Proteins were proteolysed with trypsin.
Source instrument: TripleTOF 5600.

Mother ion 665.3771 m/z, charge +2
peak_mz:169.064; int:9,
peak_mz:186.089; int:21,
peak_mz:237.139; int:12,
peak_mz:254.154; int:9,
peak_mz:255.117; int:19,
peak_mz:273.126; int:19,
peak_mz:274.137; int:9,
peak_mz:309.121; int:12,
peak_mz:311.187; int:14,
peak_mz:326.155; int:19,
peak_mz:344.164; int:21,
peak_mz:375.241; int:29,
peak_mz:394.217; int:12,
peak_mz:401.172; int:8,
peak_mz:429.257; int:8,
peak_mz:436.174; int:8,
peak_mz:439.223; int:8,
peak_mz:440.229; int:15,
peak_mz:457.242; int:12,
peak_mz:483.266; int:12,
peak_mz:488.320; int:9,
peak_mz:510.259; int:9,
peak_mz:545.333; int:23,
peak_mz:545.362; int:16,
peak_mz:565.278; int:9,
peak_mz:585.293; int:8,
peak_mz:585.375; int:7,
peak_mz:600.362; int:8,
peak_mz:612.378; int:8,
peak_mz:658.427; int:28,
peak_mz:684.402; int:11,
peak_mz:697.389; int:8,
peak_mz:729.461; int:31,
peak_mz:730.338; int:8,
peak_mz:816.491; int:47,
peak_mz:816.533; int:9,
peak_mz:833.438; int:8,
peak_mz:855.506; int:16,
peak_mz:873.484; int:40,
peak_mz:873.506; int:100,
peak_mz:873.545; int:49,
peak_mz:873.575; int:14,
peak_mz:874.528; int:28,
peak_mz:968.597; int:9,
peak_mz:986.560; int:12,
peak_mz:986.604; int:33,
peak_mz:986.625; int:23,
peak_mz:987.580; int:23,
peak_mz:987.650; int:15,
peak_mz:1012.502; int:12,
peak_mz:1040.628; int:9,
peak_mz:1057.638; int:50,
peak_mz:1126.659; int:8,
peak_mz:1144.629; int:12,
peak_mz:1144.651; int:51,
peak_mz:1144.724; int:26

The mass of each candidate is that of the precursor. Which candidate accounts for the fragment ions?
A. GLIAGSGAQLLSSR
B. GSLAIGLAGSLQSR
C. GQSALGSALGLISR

It's C: GQSALGSALGLISR. Match counts for b and y ions: 0 for A, 1 for B and 14 for C.

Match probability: 0.90
Marked peaks:
* 375.241 = y3 +ISR
* 488.320 = y4 +L
* 545.333 = y5 +G
* 658.427 = y6 +L
* 729.461 = y7 +A
* 816.491 = y8 +S
* 873.506 = y9 +G
* 986.604 = y10 +L
* 1057.638 = y11 +A
* 1144.651 = y12 +S
* 186.089 = b2 +GQ
* 273.126 = b3 +S
* 344.164 = b4 +A
* 457.242 = b5 +L
* 855.506 = y9-H2O
* 968.597 = y10-H2O
* 1040.628 = y11-NH3
* 1126.659 = y12-H2O
* 169.064 = b2-NH3
* 255.117 = b3-H2O
* 326.155 = b4-H2O
* 439.223 = b5-H2O
* 440.229 = b5-NH3